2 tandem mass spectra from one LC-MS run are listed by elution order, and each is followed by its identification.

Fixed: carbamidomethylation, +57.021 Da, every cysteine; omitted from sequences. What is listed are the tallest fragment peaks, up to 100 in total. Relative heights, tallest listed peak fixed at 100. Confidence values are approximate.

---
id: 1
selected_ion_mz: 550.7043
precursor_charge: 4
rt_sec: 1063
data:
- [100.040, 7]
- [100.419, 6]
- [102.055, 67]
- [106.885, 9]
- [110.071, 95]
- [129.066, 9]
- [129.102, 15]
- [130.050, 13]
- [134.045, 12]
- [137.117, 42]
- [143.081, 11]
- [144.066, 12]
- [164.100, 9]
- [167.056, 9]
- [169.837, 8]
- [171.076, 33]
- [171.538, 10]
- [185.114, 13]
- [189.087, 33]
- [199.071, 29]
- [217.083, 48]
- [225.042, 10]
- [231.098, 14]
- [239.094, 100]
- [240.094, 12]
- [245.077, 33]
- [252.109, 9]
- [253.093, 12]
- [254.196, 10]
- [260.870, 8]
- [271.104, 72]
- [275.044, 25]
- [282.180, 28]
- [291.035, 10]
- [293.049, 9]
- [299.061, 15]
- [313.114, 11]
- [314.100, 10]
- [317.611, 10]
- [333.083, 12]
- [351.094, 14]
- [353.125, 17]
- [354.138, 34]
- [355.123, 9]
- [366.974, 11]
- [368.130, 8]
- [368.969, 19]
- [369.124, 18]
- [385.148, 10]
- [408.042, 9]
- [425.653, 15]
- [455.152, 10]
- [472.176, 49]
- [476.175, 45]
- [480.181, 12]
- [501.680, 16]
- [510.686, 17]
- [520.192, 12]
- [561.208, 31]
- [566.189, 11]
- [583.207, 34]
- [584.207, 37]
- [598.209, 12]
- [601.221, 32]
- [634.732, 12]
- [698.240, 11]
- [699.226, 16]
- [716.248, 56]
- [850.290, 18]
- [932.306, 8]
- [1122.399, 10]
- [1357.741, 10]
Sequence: DTHEDHDTSTEN[Deamidated]TDESNHD [strong, 90%] / DTHEDHDTSTENTDESNHD at M+1 [very weak, 10%]
Either deamidation, or the instrument picked a heavier isotope.
Assignments (first sequence): 134.045 is y1, 271.104 is y2, 385.148 is y3, 472.176 is y4, 601.221 is y5, 716.248 is y6, 932.306 is y8, 217.083 is b2, 354.138 is b3, 598.209 is b5, 850.290 is b7, 425.653 is b7^2, 476.175 is b8^2, 634.732 is b11^2, 253.093 is y2-H2O, 455.152 is y4-NH3, 583.207 is y5-H2O, 698.240 is y6-H2O, 699.226 is y6-NH3, 199.071 is b2-H2O, 510.686 is b9-H2O^2, 561.208 is b10-H2O^2, 189.087 is a2, 231.098 is TE internal, 245.077 is ED internal, 252.109 is NH internal, 102.055 is immonium E, 110.071 is immonium H

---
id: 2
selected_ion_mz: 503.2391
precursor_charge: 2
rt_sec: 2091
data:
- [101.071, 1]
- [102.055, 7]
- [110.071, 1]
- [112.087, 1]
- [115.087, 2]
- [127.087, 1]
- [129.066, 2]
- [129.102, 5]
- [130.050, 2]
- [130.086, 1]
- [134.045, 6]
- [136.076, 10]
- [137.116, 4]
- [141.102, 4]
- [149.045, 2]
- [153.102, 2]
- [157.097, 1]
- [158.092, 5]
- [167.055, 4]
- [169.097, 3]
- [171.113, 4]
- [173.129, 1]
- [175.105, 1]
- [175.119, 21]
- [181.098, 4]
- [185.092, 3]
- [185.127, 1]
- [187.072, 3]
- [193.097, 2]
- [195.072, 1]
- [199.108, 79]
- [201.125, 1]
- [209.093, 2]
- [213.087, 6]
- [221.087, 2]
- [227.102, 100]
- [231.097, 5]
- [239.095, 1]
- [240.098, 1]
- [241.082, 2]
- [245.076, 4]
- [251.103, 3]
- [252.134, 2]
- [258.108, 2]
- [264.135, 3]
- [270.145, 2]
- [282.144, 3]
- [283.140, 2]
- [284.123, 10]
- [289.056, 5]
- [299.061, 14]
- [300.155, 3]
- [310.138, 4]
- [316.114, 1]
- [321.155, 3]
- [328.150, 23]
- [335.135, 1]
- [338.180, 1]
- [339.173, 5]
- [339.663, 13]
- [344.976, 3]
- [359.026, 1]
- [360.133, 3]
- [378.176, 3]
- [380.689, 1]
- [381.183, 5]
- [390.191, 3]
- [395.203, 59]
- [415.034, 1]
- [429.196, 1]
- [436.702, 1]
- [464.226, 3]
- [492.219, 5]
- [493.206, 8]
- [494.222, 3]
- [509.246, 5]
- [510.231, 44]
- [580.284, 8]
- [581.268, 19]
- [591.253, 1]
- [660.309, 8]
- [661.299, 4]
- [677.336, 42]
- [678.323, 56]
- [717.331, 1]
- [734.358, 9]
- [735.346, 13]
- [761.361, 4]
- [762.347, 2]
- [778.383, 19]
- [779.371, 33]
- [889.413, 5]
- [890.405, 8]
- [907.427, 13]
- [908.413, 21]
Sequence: PETPAN[Deamidated]GYR [very strong, 99%]
Assignments: 175.119 is y1, 338.180 is y2, 395.203 is y3, 510.231 is y4, 581.268 is y5, 678.323 is y6, 339.663 is y6^2, 779.371 is y7, 390.191 is y7^2, 908.413 is y8, 227.102 is b2, 328.150 is b3, 158.092 is y1-NH3, 321.155 is y2-NH3, 378.176 is y3-NH3, 492.219 is y4-H2O, 493.206 is y4-NH3, 661.299 is y6-NH3, 761.361 is y7-H2O, 762.347 is y7-NH3, 381.183 is y7-H2O^2, 890.405 is y8-H2O, 209.093 is b2-H2O, 310.138 is b3-H2O, 199.108 is a2, 300.155 is a3, 141.102 is PA-CO internal, 169.097 is PA internal, 187.072 is AN[Deamidated] internal, 213.087 is ET-H2O internal, 231.097 is ET internal, 252.134 is TPA-H2O internal, 270.145 is TPA internal, 284.123 is PAN[Deamidated] internal, 102.055 is immonium E, 112.087 is immonium R-NH3, 136.076 is immonium Y

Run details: Species: Homo sapiens. Conditions of this sample: material: breast tumour tissue (FFPE) spiked with super-SILAC mix. Fragmentation | HCD.